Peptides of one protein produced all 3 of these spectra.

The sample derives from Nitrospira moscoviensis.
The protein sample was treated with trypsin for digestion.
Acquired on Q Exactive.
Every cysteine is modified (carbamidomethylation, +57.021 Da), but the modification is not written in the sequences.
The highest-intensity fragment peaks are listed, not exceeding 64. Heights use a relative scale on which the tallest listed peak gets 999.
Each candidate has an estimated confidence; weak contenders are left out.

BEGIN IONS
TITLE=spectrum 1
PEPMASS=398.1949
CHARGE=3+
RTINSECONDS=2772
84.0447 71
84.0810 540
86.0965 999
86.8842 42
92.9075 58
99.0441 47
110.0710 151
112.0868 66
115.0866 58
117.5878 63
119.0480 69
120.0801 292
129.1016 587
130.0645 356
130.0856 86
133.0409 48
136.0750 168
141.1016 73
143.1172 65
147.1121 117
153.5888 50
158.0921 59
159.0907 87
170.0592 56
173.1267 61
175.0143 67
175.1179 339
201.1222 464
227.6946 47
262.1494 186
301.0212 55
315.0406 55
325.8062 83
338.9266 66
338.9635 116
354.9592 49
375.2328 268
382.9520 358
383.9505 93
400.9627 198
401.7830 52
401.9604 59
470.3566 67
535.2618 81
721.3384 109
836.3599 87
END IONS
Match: DIKDWCISR
How sure: 99%
Fragment matches: 84.0810 -> Imm-K-NH3, 86.0965 -> Imm-L/I, 112.0868 -> Imm-R-NH3, 133.0409 -> Imm-C(cam), 158.0921 -> y1-NH3, 159.0907 -> Imm-W, 175.1179 -> y1, 201.1222 -> a2, 262.1494 -> y2, 375.2328 -> y3, 535.2618 -> y4, 721.3384 -> y5, 836.3599 -> y6

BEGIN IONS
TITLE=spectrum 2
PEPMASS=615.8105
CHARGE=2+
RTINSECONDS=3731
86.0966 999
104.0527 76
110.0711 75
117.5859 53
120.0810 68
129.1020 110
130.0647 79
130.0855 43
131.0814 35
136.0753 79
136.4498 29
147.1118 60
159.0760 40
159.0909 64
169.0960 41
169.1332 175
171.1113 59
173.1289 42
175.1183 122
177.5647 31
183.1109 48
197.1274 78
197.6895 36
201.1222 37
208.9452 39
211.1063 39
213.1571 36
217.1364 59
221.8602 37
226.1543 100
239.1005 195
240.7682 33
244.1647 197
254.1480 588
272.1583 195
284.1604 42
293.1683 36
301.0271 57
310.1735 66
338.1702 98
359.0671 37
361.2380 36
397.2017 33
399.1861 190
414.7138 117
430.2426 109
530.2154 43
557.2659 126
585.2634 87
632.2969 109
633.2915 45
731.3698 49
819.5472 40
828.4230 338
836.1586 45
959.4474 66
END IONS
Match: ASIMPVSDWPK
How sure: 99%
Fragment matches: 86.0966 -> Imm-L/I, 104.0527 -> Imm-M, 129.1020 -> y1-H2O, 130.0855 -> y1-NH3, 131.0814 -> a2, 147.1118 -> y1, 159.0760 -> b2, 159.0909 -> Imm-W, 169.1332 -> internal PV-CO, 173.1289 -> internal SI-CO, 183.1109 -> internal SI-H2O, 197.1274 -> internal PV, 201.1222 -> internal SI, 226.1543 -> y2-H2O, 244.1647 -> y2, 254.1480 -> b3-H2O, 272.1583 -> b3, 284.1604 -> internal PVS, 399.1861 -> internal PVSD, 414.7138 -> y7^2, 430.2426 -> y3, 585.2634 -> internal PVSDW, 632.2969 -> y5, 731.3698 -> y6, 828.4230 -> y7, 959.4474 -> y8

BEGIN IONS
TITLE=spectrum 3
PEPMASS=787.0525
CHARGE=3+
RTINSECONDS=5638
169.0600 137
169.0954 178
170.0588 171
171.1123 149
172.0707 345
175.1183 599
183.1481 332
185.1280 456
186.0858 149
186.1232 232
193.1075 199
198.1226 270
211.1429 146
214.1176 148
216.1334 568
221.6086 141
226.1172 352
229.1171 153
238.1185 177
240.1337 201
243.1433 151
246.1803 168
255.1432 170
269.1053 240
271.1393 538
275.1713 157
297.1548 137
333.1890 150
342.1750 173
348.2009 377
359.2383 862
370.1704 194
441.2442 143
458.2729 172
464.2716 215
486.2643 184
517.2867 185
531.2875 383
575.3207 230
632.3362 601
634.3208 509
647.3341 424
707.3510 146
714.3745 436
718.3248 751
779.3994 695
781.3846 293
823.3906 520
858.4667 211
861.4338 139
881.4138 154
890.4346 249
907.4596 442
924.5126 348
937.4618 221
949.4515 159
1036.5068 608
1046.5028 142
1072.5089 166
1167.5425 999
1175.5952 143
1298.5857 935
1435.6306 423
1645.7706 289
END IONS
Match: SKGNVIDPLHMMEQFGTDALR
How sure: 99%
Fragment matches: 172.0707 -> internal GN, 175.1183 -> y1, 183.1481 -> internal PL-CO, 185.1280 -> internal AL, 186.1232 -> internal KG, 198.1226 -> b2-H2O, 211.1429 -> internal PL, 214.1176 -> internal NV, 216.1334 -> b2, 229.1171 -> internal ID, 255.1432 -> b3-H2O, 269.1053 -> internal HM, 271.1393 -> internal GNV, 348.2009 -> internal PLH, 359.2383 -> y3, 370.1704 -> b4-NH3, 458.2729 -> a5, 486.2643 -> b5, 531.2875 -> b10^2, 632.3362 -> y6, 714.3745 -> b7, 718.3248 -> y12^2, 779.3994 -> y7, 781.3846 -> p-NH3^3, 823.3906 -> y14^2, 890.4346 -> y8-NH3, 907.4596 -> y8, 924.5126 -> b9, 1036.5068 -> y9, 1072.5089 -> y19^2, 1167.5425 -> y10, 1175.5952 -> b11-NH3, 1298.5857 -> y11, 1435.6306 -> y12, 1645.7706 -> y14

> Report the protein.
Valine--tRNA ligase (valS, A0A0K2GDE5).

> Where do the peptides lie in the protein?
DIKDWCISR (412-420), SKGNVIDPLHMMEQFGTDALR (560-580), ASIMPVSDWPK (811-821).

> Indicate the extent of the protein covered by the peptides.
Coverage 4% (41/913 residues).